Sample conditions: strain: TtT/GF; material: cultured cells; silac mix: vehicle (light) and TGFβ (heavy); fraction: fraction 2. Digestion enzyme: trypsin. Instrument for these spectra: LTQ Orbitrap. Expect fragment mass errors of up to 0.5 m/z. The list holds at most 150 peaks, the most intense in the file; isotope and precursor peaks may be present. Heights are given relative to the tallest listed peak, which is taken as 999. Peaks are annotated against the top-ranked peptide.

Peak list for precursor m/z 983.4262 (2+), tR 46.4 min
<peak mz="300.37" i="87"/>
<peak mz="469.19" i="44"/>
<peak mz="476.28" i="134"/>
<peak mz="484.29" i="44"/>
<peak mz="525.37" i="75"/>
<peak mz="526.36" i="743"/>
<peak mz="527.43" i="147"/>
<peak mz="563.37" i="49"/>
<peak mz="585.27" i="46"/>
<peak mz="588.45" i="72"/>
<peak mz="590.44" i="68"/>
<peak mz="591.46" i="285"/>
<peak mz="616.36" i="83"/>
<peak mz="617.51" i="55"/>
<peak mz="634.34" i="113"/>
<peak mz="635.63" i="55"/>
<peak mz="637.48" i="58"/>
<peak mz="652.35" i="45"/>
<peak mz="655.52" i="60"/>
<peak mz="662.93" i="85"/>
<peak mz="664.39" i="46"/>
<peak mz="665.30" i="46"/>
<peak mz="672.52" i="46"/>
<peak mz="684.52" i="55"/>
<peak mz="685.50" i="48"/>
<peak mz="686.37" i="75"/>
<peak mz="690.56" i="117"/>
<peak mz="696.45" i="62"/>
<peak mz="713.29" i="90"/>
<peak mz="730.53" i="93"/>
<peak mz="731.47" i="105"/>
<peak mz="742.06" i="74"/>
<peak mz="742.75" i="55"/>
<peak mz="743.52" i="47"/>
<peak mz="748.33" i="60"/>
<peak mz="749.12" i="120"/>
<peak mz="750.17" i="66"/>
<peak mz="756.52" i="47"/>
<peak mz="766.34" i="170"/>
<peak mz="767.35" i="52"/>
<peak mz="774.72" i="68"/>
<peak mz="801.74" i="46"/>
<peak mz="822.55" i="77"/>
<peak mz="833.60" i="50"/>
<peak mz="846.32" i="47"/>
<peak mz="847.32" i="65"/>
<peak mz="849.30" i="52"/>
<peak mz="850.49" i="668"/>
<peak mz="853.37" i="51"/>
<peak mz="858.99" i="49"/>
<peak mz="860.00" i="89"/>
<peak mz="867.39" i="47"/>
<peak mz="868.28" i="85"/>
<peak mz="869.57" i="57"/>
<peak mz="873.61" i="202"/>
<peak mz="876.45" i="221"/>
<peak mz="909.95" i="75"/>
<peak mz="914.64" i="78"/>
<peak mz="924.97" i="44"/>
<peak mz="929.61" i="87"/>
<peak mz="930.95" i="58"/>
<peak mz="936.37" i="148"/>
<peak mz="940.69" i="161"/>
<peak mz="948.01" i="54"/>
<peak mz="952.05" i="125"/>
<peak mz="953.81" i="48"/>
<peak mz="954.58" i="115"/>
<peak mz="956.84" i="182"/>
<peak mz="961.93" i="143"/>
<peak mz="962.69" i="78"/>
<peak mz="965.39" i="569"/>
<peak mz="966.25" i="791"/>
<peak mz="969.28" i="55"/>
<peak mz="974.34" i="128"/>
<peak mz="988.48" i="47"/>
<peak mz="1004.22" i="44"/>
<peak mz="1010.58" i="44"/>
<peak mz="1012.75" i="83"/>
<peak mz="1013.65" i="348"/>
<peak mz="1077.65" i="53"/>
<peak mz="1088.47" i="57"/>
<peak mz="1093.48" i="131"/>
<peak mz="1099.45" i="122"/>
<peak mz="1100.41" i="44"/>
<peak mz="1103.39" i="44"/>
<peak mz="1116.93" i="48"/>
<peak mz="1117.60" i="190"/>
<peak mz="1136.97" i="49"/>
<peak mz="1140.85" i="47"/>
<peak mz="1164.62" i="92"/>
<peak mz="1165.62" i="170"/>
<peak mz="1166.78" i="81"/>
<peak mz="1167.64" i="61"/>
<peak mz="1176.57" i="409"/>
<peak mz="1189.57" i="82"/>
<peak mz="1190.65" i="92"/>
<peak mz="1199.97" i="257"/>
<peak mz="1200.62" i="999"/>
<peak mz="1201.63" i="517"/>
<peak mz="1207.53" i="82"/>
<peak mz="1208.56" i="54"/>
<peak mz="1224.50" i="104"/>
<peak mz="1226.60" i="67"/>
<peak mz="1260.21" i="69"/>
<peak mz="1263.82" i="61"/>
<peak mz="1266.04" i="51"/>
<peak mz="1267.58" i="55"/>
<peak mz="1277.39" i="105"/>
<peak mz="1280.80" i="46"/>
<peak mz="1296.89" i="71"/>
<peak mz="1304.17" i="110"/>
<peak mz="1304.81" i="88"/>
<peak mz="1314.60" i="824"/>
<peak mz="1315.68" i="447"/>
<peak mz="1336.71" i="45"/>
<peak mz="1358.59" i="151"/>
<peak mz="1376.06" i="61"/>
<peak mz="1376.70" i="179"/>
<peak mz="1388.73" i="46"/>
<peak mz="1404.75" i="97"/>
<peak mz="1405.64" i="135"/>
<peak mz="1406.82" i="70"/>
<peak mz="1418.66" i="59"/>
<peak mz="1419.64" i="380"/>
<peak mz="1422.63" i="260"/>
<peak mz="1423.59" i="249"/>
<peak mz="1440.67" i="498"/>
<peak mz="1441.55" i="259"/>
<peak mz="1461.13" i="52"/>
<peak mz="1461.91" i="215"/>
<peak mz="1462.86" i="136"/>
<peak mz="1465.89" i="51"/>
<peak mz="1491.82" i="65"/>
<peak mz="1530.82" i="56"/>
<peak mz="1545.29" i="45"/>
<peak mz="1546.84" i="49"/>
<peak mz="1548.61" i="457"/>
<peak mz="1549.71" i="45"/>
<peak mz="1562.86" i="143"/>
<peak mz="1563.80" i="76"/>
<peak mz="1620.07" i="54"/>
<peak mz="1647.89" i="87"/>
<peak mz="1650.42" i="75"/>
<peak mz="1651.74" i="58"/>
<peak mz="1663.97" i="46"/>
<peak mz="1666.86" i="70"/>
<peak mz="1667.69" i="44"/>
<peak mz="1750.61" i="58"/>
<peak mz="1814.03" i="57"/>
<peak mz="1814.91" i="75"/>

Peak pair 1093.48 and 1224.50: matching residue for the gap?
The step is 131.02; methionine (M) has residue mass 131.04 and matches it.

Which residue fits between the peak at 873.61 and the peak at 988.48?
For a gap of 114.87, the match is aspartate (D), with residue mass 115.03.

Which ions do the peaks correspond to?
y2 +FK[Label:13C(6)]	300.37
y4 +PE	526.36
y5 +E	655.52
y7 +MS	873.61
y8 +D	988.48
y10 +PD	1200.62
y11 +N	1314.60
y12++ +F	731.47
y13 +T	1562.86
b6	652.35
b7 +N	766.34
b10 +PDD	1093.48
b11 +M	1224.50
b13 +SE	1440.67
b15 +PE	1666.86
y5-H2O	637.48
b6-H2O	634.34
b7-H2O	748.33
b11-NH3	1207.53
b13-H2O	1422.63
prec-H2O++	974.34
y4 isotope	527.43
b7 isotope	767.35
y10 isotope	1201.63
b11-NH3 isotope	1208.56
y11 isotope	1315.68
b13 isotope	1441.55
y13 isotope	1563.80
b15 isotope	1667.69

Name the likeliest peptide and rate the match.
SQSTTFNPDDMSEPEFK[Label:13C(6)]
Match confidence: secure, 99%

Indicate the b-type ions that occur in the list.
b6, b7, b10, b11, b13 and b15.

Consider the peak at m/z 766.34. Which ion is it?
The signal at m/z 766.34 is annotated b7: the first 7 residues (SQSTTFN), charge 1+.

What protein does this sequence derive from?
Liprin-beta-1 (Ppfibp1, Q8C8U0), residues 558 to 574.

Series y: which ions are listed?
y2, y4, y5, y7, y8, y10, y11, y12 and y13.